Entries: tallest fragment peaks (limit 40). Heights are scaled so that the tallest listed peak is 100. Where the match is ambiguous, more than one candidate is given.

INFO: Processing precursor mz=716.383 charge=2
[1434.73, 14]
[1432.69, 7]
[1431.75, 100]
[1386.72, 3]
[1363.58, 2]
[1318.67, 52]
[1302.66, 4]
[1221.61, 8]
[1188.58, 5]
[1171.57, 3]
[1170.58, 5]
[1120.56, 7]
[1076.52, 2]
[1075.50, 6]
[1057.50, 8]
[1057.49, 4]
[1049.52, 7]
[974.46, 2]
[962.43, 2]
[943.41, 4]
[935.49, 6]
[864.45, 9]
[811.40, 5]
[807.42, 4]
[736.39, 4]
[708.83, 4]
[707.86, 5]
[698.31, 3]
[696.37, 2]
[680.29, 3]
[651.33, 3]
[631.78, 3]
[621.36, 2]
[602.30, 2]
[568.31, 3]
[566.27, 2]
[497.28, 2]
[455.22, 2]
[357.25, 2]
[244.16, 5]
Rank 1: IPTANAGADYTIPK
Assignment confidence: firm
Mods: none; Theoretical neutral mass: 1430.7405 Da; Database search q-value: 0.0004; Measured neutral mass: 1430.751 Da
Ion assignments:
y2 244.16
y3 357.25
y5 621.36
y6 736.39
y7 807.42
y8 864.45
y9 935.49
y10 1049.52
y11 1120.56
y12 1221.61
y13 1318.67
b5 497.28
b6 568.31
b8 696.37
b9 811.40
b10 974.46
b11 1075.50
b12 1188.58
y12-H2O++ 602.30
y13-NH3++ 651.33
b11-H2O 1057.50
b12-H2O 1170.58
b12-NH3 1171.57
p-NH3++ 707.86
p 1431.75
int. PTANA 455.22

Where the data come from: The sample under study is from Chryseobacterium nematophagum. Sample conditions: material: culture supernatant (secreted proteins); genotype: wild type; time: overnight culture; extract: TCA precipitation. Enzymatic digestion was performed using trypsin. The peptides were measured on timsTOF HT.